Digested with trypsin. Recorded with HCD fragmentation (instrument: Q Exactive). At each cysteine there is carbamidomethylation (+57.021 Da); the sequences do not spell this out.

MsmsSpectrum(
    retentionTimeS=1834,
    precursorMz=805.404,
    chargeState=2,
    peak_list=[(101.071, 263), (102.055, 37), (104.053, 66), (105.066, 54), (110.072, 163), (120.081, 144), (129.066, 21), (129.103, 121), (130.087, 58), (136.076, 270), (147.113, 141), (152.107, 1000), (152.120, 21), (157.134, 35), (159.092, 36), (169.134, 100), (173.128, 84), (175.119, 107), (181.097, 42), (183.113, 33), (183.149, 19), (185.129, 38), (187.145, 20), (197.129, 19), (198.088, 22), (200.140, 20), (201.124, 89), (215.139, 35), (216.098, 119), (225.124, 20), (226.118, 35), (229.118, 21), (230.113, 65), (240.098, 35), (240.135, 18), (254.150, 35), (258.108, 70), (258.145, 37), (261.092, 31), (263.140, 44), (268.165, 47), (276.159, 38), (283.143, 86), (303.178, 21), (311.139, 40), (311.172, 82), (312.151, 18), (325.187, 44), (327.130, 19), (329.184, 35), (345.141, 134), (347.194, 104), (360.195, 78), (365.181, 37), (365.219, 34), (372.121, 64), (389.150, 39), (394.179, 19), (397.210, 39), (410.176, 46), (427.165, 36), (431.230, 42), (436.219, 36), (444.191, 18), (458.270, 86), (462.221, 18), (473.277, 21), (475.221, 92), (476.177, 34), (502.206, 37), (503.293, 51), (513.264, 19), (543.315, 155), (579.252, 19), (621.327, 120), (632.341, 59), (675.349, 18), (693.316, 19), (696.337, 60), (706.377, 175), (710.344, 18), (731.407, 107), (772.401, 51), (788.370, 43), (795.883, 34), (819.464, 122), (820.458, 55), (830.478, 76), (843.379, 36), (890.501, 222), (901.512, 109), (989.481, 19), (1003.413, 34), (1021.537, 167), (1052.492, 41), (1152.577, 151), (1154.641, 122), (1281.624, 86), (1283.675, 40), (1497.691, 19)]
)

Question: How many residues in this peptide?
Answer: A total of 13 residues.

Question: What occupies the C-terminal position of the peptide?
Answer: K, that is, lysine.

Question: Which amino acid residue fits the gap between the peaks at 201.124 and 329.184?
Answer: Gap of 128.060 observed, consistent with residue mass 128.059 for glutamine (Q).

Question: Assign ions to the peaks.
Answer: y1 = 147.113 | y2 = 276.159 | y3 = 347.194 | y4 = 543.315 | y5 = 706.377 | y6 = 819.464 | y7 = 890.501 | y8 = 1021.537 | y9 = 1152.577 | y10 = 1281.624 | b2 = 201.124 | b3 = 329.184 | y1-H2O = 129.103 | y1-NH3 = 130.087 | y2-H2O = 258.145 | y11-H2O²⁺ = 696.337 | b2-H2O = 183.113 | b3-H2O = 311.172 | b3-NH3 = 312.151 | a2 = 173.128 | internal SQE-H2O = 327.130 | internal SQE = 345.141 | internal QEM = 389.150 | internal K[+68.0262]AE = 397.210 | internal YK[+68.0262]A = 431.230 | internal LYK[+68.0262] = 473.277 | immonium Q = 101.071 | immonium E = 102.055 | immonium M = 104.053 | immonium Y = 136.076

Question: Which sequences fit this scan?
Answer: ISQEMMALYK[+68.0262]AEK
Assignment confidence: 99%